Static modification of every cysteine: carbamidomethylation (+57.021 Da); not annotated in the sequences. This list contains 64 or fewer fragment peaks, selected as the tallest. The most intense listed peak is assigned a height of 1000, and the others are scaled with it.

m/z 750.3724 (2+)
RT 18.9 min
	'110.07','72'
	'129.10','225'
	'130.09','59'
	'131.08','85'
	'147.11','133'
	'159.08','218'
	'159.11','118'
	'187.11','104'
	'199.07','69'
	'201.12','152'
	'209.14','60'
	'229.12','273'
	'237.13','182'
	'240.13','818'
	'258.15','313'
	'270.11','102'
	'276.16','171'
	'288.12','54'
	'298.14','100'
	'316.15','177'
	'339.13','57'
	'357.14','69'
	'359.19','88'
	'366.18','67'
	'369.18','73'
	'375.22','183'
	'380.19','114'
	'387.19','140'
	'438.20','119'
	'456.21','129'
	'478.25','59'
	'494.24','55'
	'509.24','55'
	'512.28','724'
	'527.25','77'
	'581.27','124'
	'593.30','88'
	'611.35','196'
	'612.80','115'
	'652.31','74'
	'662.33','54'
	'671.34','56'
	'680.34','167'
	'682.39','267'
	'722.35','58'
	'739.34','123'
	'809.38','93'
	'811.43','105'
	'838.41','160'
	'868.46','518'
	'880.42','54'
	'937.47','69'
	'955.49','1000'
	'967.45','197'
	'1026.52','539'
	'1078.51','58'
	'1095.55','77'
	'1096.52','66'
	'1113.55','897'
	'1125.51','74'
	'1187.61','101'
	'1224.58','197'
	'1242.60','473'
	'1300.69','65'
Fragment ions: y1 at 147.11; y2 at 276.16; y3 at 375.22; y4 at 512.28; y5 at 611.35; y6 at 682.39; y7 at 811.43; y8 at 868.46; y9 at 955.49; y9++ at 478.25; y10 at 1026.52; y11 at 1113.55; y12 at 1242.60; y13++ at 671.34; b2 at 159.08; b3 at 258.15; b4 at 387.19; b12 at 1125.51; b13 at 1224.58; b13++ at 612.80; y1-H2O at 129.10; y1-NH3 at 130.09; y9-H2O at 937.47; y11-H2O at 1095.55; y11-NH3 at 1096.52; y13-H2O++ at 662.33; b3-H2O at 240.13; b4-H2O at 369.18; b5-H2O at 456.21; b6-H2O at 527.25; a2 at 131.08; a4 at 359.19; internal SV-CO at 159.11; internal SV at 187.11; internal VE-CO at 201.12; internal VH-CO at 209.14; internal VE at 229.12; internal VH at 237.13; internal ESA-H2O at 270.11; internal ESA at 288.12; internal SVE-H2O at 298.14; internal SVE at 316.15; internal HVE at 366.18; imm(H) at 110.07
Sequences that fit: {"ASVESASGEAVHVEK": 0.99}
Modifications: none | Monoisotopic mass: 1498.7264 Da | Explained intensity: 84% | Cleavages seen: 13 of 14 | Specificity: one end was not made by the enzyme | Order taken from the database: A1-S2

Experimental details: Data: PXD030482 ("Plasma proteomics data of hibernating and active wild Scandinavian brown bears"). The sample was taken from Ursus arctos arctos. The sample: material: blood plasma (EDTA); extract: 50K MWCO filter permeate. The protease used was trypsin. Note that the data were acquired on Q Exactive HF with HCD fragmentation.